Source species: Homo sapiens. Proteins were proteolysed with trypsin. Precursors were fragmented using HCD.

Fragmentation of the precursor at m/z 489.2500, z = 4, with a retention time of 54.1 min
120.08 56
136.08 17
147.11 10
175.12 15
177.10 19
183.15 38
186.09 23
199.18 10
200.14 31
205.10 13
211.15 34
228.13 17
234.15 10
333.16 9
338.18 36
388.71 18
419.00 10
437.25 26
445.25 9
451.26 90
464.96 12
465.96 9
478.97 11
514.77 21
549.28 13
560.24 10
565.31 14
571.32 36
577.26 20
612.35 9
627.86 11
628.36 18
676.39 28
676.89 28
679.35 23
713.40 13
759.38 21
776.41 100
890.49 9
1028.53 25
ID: NLEGYVGFANLPNQVYR, 90%
Modified residues: none; Formula: C89H132N24O26; Calculated mass: 1952.9745 Da; Precursor mass error: -1.8 ppm; Intensity explained: 60%; Protein: Septin-7 (SEPTIN7, Q16181); Position in protein: 26-42; Neutral mass: 1952.971 Da
Interpreted peaks: 175.12 (y1) | 338.18 (y2) | 437.25 (y3) | 565.31 (y4) | 679.35 (y5) | 776.41 (y6) | 388.71 (y6(2+)) | 445.25 (y7(2+)) | 228.13 (b2) | 577.26 (b5) | 759.38 (y6-NH3) | 560.24 (b5-NH3) | 200.14 (a2) | 177.10 (internal GF-CO) | 183.15 (internal LP-CO) | 186.09 (internal AN) | 205.10 (internal GF) | 211.15 (internal LP) | 333.16 (internal FAN) | 120.08 (Imm-F) | 136.08 (Imm-Y)